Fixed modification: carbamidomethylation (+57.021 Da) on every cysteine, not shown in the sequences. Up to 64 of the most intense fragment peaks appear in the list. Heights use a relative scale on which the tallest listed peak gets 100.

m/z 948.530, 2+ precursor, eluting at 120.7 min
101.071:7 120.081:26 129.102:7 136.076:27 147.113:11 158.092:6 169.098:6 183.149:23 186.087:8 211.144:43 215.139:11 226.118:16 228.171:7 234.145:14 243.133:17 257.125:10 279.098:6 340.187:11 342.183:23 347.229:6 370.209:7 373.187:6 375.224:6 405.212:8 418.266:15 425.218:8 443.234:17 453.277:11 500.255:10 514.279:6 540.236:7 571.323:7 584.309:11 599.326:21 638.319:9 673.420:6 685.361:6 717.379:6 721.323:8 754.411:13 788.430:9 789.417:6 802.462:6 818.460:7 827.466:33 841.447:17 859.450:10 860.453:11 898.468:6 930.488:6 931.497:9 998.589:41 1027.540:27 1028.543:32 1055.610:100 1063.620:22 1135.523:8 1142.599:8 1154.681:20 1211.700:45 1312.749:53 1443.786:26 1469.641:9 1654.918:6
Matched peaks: 147.113 [y1 +K], 234.145 [y2 +S], 347.229 [y3 +L], 418.266 [y4 +A], 673.420 [y7 +AAI], 802.462 [y8 +E], 998.589 [y10 +PV], 1055.610 [y11 +G], 1154.681 [y12 +V], 1211.700 [y13 +G], 1312.749 [y14 +T], 1443.786 [y15 +M], 827.466 [y17(2+) +PL], 243.133 [b2 +IE], 340.187 [b3 +P], 584.309 [b5 +LM], 685.361 [b6 +T], 841.447 [b8 +GV], 898.468 [b9 +G], 129.102 [y1-H2O], 818.460 [y17-H2O(2+)], 215.139 [a2], 183.149 [int(PL-CO)], 211.144 [int(PL)], 342.183 [int(PLM)], 443.234 [int(PLMT)], 500.255 [int(PLMTG)], 599.326 [int(PLMTGV)]
Possible sequences: {"IEPLMTGVGPVEAAIALSK": 0.99}
Molecular formula: C85H146N20O26S | Intensity explained: 61% | Backbone bonds with an ion: 14 of 18 | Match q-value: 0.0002 | Neutral mass: 1895.045 Da | Residues whose order the peaks leave open: I1-E2, P10-V11, A13-I15

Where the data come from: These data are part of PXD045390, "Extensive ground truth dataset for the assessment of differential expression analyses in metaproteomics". Cleaved with trypsin. Tandem mass spectra were obtained on Orbitrap Exploris 480 by means of HCD fragmentation.